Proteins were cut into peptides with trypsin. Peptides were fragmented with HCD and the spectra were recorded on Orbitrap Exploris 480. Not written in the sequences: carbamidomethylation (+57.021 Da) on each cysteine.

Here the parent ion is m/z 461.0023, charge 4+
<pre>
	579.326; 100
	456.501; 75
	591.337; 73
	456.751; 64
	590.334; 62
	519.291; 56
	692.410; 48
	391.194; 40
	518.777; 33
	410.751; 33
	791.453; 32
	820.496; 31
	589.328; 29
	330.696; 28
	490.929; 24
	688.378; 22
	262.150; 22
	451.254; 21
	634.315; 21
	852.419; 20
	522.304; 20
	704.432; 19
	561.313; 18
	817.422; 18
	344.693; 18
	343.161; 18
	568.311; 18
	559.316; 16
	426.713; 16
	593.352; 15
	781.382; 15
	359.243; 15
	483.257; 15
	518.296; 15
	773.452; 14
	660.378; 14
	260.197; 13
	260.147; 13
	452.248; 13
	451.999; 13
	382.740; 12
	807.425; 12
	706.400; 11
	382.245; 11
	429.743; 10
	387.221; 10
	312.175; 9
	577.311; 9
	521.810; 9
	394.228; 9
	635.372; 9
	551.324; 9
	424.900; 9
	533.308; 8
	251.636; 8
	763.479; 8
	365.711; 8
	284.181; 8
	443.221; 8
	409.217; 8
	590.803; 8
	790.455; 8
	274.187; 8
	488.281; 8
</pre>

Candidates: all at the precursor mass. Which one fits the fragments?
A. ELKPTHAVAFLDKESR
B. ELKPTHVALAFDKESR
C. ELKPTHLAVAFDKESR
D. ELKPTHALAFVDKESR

Select B (ELKPTHVALAFDKESR). Per candidate, the matched b and y ions number 10 for A, 14 for B, 12 for C and 9 for D.

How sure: 99%
What each peak is:
251.636 y4-17(2+)
260.147 y4(2+)
262.150 y2
344.693 b6-18(2+)
391.194 y3
394.228 b7-18(2+)
409.217 internal-THVA
424.900 y11(3+)
426.713 y7(2+)
429.743 b8-18(2+)
451.254 b4-17
456.501 parent-18(4+)
456.751 parent-17(4+)
483.257 y8(2+)
490.929 y13(3+)
518.777 y9(2+)
519.291 y4
521.810 b10-18(2+)
522.304 b10-17(2+)
551.324 b5-18
568.311 y10(2+)
634.315 y5
688.378 b6-18
706.400 b6
781.382 y6
852.419 y7